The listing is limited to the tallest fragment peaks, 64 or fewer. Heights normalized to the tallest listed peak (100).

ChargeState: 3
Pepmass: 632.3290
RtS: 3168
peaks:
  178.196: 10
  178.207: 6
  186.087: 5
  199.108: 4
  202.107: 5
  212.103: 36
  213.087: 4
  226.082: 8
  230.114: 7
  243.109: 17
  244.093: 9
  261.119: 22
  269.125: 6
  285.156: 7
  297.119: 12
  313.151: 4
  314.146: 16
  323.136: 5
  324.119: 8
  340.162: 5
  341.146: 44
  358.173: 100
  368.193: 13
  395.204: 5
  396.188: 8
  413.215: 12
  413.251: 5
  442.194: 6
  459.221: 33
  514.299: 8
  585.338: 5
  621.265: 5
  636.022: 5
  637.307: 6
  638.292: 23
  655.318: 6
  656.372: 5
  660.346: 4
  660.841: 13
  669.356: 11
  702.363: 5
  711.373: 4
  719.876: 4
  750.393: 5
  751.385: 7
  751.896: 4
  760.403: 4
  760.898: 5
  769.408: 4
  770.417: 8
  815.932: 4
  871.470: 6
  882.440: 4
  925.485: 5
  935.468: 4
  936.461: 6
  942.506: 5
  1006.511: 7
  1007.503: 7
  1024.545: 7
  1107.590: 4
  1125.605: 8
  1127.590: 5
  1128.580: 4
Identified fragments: 261.12 (y2 +NQ); 358.17 (y3 +P); 459.22 (y4 +T); 871.47 (y8); 942.51 (y9 +A); 1127.59 (y11 +NA); 243.11 (b2 +QN); 314.15 (b3 +A); 413.22 (b4 +V); 655.32 (b7 +GNA); 882.44 (b9 +LN); 669.36 (b14^2); 769.41 (b16^2 +VT); 244.09 (y2-NH3); 340.16 (y3-H2O); 341.15 (y3-NH3); 442.19 (y4-NH3); 925.49 (y9-NH3); 226.08 (b2-NH3); 297.12 (b3-NH3); 395.20 (b4-H2O); 396.19 (b4-NH3); 637.31 (b7-H2O); 638.29 (b7-NH3); 750.39 (b8-H2O); 935.47 (b10-H2O); 936.46 (b10-NH3); 1006.51 (b11-H2O); 1007.50 (b11-NH3); 660.35 (b14-H2O^2); 660.84 (b14-NH3^2); 760.40 (b16-H2O^2); 760.90 (b16-NH3^2); 186.09 (int(NA)); 199.11 (int(TP)); 212.10 (int(PN)); 285.16 (int(NAV)); 313.15 (int(TPN)); 413.25 (int(KNAV))
Best hit: QNAVGNALNAAKNAVTPNQ
Assignment confidence: 0.99
Molecular formula: C78H131N27O28
Calculated monoisotopic mass: 1893.9657 Da
Organism: Physcomitrium patens

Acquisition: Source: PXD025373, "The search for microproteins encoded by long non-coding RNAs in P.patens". The sample was prepared from Physcomitrium patens. The sample: material: gametophore; extract: endogenous peptides. Enzyme field: none; sample not digested. Spectra were acquired by HCD fragmentation; the instrument was Q Exactive HF.